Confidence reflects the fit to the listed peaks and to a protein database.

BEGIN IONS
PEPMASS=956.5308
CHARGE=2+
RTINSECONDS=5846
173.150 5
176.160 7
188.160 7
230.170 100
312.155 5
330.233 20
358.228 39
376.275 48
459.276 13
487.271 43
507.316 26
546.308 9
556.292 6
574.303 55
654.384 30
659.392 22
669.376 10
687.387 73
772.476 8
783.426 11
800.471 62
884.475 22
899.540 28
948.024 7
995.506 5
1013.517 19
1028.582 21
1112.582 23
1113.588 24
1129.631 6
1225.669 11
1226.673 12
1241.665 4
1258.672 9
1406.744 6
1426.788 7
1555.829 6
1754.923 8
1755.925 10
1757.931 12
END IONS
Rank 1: [TMT6plex]-QESLIVETEFMK[TMT6plex] (confidence 0.99)
Calculated mass: 1911.0429 Da | Precursor error: +2.2 ppm | Order not fixed by the main ion series: none
Fragment matches:
mz,ion
230.170,cleaved tag
687.387,b4
800.471,b5
574.303,b3
376.275,y1
487.271,b2
358.228,b1
654.384,y3
899.540,b6
507.316,y2
1113.588,y7 isotope
1112.582,y7
659.392,a4
884.475,y5
1028.582,b7
330.233,a1
1013.517,y6
459.276,a2
1226.673,y8 isotope
783.426,y4
1225.669,y8
669.376,b4-H2O
1258.672,b9
546.308,a3
772.476,a5
556.292,b3-H2O
1129.631,b8
995.506,y6-H2O

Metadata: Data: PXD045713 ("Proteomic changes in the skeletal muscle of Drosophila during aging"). The biological material was derived from Drosophila melanogaster. The study asks how the skeletal muscle proteome of Drosophila changes with age, as part of work on the ubiquitin-conjugating enzyme UBE2D/eff in proteostasis. Thoraces from young (1-week) and old (8-week) male w1118 flies (5 biological replicates each) were TMT-labelled, pooled and fractionated, so every run holds all samples. The digestion used trypsin. Measured on Orbitrap Fusion (HCD).